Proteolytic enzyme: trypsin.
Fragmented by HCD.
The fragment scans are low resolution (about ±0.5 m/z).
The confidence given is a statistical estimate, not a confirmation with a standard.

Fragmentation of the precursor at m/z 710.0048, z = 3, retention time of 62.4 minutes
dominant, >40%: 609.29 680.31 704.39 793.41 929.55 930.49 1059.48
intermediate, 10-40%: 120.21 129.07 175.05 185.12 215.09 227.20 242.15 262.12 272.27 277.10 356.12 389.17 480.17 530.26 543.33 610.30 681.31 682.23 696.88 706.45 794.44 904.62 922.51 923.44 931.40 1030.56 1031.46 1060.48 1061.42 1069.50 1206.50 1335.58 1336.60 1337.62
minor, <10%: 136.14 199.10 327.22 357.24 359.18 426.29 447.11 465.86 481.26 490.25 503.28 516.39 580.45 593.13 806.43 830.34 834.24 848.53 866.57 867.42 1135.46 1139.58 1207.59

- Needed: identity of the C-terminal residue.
  Arginine, R.

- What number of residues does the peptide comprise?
  18 amino acid residues.

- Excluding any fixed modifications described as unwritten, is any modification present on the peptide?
  No.

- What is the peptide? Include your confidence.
  KLTTEMPEEFEIAESMSR 99%

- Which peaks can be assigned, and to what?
  120.21 Imm-F, 175.05 y1, 242.15 b2, 262.12 y2, 426.29 b4-H2O, 465.86 b8++, 480.17 y4, 481.26 y4 iso1, 530.26 b9++, 609.29 y5, 610.30 y5 iso1, 680.31 y6, 681.31 y6 iso1, 704.39 b6, 793.41 y7, 794.44 y7 iso1, 922.51 y8, 923.44 y8 iso1, 930.49 b8, 931.40 b8 iso1, 1059.48 b9, 1060.48 b9 iso1, 1069.50 y9, 1206.50 b10, 1207.59 b10 iso1, 1335.58 b11, 1336.60 b11 iso1